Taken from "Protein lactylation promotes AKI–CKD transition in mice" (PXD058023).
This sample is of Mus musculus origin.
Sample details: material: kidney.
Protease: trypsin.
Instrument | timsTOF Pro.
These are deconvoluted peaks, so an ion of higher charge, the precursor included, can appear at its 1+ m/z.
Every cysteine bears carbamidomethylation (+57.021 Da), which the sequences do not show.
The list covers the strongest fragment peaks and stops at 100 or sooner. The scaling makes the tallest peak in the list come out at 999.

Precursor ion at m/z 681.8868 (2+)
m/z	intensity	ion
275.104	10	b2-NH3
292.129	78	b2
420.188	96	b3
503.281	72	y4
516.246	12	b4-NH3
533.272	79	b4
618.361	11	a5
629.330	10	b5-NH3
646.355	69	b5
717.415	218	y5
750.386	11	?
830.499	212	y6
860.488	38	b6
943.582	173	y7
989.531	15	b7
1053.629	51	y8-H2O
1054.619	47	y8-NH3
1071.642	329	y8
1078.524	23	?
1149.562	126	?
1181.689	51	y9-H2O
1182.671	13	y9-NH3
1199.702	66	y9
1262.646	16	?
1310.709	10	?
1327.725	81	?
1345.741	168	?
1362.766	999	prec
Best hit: YQQLIK[hydroxyisobutyryl]ENLK
P(correct): 90%
Mass error: +2.6 ppm
Matched intensity: 86%
Taxon: Mus musculus
Neutral mass: 1361.759 Da
Order not shown by the fragments: N8-K10